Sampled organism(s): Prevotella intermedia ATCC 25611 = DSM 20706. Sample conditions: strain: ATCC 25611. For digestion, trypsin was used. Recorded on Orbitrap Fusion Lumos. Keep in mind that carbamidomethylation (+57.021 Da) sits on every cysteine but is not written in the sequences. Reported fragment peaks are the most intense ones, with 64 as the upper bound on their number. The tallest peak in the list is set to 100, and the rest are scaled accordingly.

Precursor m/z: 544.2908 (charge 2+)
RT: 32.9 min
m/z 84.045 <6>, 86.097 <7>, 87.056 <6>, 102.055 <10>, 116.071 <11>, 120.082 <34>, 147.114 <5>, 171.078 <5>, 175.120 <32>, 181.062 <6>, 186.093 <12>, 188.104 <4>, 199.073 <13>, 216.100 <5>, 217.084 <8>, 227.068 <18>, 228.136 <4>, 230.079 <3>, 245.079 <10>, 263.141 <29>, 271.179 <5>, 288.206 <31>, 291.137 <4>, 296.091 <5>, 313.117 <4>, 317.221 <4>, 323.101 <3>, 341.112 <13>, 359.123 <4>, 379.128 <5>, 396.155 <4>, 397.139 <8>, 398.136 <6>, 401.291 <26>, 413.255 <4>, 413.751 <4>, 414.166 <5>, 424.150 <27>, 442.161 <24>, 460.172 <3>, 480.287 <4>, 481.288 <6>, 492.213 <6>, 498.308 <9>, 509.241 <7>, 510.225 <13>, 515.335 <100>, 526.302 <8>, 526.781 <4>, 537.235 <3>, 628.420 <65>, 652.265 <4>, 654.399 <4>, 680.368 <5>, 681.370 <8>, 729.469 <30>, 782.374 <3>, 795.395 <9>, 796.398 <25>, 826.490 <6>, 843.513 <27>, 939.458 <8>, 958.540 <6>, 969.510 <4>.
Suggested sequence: EDNTLNIIR
Match probability: 99%
Modified residues: none; Calculated monoisotopic mass: 1086.5669 Da; Precursor mass error: +0.1 ppm; Precursor neutral mass: 1086.567 Da; Order not shown by the fragments: none
Marked peaks:
m/z 84.045 <6> Imm-E-H2O, 86.097 <7> Imm-L/I, 87.056 <6> Imm-N, 102.055 <10> a1, 116.071 <11> n/a, 120.082 <34> n/a, 147.114 <5> n/a, 171.078 <5> n/a, 175.120 <32> y1, 181.062 <6> n/a, 186.093 <12> n/a, 188.104 <4> int. NT-CO, 199.073 <13> n/a, 216.100 <5> int. NT, 217.084 <8> a2, 227.068 <18> b2-H2O, 228.136 <4> int. LN, 230.079 <3> int. DN, 245.079 <10> b2, 263.141 <29> n/a, 271.179 <5> y2-NH3, 288.206 <31> y2, 291.137 <4> n/a, 296.091 <5> n/a, 313.117 <4> n/a, 317.221 <4> n/a, 323.101 <3> n/a, 341.112 <13> b3-H2O, 359.123 <4> b3, 379.128 <5> n/a, 396.155 <4> n/a, 397.139 <8> n/a, 398.136 <6> n/a, 401.291 <26> y3, 413.255 <4> y7-H2O++, 413.751 <4> y7-NH3++, 414.166 <5> n/a, 424.150 <27> n/a, 442.161 <24> b4-H2O, 460.172 <3> b4, 480.287 <4> n/a, 481.288 <6> n/a, 492.213 <6> n/a, 498.308 <9> y4-NH3, 509.241 <7> n/a, 510.225 <13> n/a, 515.335 <100> y4, 526.302 <8> n/a, 526.781 <4> n/a, 537.235 <3> n/a, 628.420 <65> y5, 652.265 <4> n/a, 654.399 <4> n/a, 680.368 <5> n/a, 681.370 <8> n/a, 729.469 <30> y6, 782.374 <3> b7-H2O, 795.395 <9> n/a, 796.398 <25> n/a, 826.490 <6> y7-NH3, 843.513 <27> y7, 939.458 <8> n/a, 958.540 <6> y8, 969.510 <4> n/a.